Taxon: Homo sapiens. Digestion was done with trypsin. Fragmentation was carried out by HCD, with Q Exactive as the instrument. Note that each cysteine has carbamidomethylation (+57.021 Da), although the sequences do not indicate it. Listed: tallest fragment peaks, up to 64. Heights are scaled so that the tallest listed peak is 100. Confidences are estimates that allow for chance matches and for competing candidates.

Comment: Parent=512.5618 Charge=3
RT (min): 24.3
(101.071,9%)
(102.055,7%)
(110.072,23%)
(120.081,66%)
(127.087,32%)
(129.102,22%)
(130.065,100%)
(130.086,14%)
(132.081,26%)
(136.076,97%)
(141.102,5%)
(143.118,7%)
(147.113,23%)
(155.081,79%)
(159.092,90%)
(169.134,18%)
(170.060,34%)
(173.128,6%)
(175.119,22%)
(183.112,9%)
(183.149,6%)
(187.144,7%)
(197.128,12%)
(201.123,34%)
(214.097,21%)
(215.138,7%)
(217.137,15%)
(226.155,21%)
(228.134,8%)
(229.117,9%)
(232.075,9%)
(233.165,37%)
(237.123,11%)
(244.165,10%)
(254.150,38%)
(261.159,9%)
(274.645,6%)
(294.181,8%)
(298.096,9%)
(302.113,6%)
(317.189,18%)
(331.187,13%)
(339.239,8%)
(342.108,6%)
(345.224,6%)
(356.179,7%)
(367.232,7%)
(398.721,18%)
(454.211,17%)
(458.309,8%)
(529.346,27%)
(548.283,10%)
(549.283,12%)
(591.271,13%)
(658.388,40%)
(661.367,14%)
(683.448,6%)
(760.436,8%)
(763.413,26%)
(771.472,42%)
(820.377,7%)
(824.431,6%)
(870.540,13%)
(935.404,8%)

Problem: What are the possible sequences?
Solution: WWDLDTQHCFK
Est. probability: 99%

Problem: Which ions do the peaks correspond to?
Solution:
mz,ion
101.071,Q immonium
110.072,H immonium
120.081,F immonium
129.102,y1-H2O+
130.086,y1-NH3+
147.113,y1+
159.092,W immonium
294.181,y2+
454.211,y3+
591.271,y4+
820.377,y6+
935.404,y7+
Probable second peptide in the scan: GPVLEALVAR [z=2] - b2+ 155.081, y1+ 175.119, b3+ 254.150, y3+ 345.224, b4+ 367.232, y4+ 458.309, y5+ 529.346, y6+ 658.388, y7+ 771.472, y8+ 870.540